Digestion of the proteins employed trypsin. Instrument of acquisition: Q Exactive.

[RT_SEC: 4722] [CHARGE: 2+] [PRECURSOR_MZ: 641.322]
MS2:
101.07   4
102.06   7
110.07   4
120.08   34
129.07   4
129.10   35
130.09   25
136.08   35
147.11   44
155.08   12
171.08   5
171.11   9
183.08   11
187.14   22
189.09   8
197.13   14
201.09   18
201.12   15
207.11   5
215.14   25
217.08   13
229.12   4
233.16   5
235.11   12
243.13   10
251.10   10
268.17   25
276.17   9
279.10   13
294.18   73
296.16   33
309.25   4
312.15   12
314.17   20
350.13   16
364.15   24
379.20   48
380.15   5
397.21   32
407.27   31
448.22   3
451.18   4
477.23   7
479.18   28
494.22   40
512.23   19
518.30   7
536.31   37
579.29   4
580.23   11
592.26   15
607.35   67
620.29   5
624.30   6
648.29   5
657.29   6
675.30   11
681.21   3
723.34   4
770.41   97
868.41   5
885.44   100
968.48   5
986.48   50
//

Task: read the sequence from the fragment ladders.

Charge 2+ and m/z 641.322 put the neutral mass of the precursor at 1280.629 Da.

From a start of water plus a proton (19.018), the y ions read from the C-terminal end:
y1 147.11: +128.09 = K
y2 294.18: +147.07 = F
y3 407.27: +113.09 = L/I
y4 536.31: +129.04 = E
y5 607.35: +71.04 = A
y6 770.41: +163.06 = Y
y7 885.44: +115.03 = D
y8 986.48: +101.04 = T
From the end of the y ladder to the whole peptide (MH+): 295.16 = residues left unassigned

b ladder from the N-terminus, baseline proton = 1.007:
b(n) 183.08: +182.07 = residues left unassigned
b(n) 296.16: +113.08 = L/I
b(n) 397.21: +101.05 = T
b(n) 512.23: +115.02 = D
b(n) 675.30: +163.07 = Y

So far the sequence reads [182.07 Da]LTDYAELFK, with masses in place of the unread parts. Any L could be I.

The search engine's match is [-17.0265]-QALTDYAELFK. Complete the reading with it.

182.07: [-17.0265]-QA, 182.069 by calculation
Whole peptide: calculated 1280.629 Da, measured 1280.629.

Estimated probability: 0.99
Explained peaks:
147.11,y1
294.18,y2
407.27,y3
536.31,y4
607.35,y5
770.41,y6
885.44,y7
986.48,y8
183.08,b2
296.16,b3
397.21,b4
512.23,b5
675.30,b6
129.10,y1-H2O
130.09,y1-NH3
276.17,y2-H2O
518.30,y4-H2O
868.41,y7-NH3
968.48,y8-H2O
379.20,b4-H2O
494.22,b5-H2O
657.29,b6-H2O
155.08,a2
268.17,a3
187.14,int(LT-CO)
189.09,int(TD-CO)
197.13,int(LT-H2O)
201.09,int(AE)
207.11,int(YA-CO)
215.14,int(LT)
217.08,int(TD)
235.11,int(YA)
243.13,int(EL)
251.10,int(DY-CO)
279.10,int(DY)
314.17,int(AEL)
350.13,int(DYA)
364.15,int(YAE)
380.15,int(TDY)
451.18,int(TDYA)
477.23,int(YAEL)
479.18,int(DYAE)
101.07,immonium Q
102.06,immonium E
120.08,immonium F
136.08,immonium Y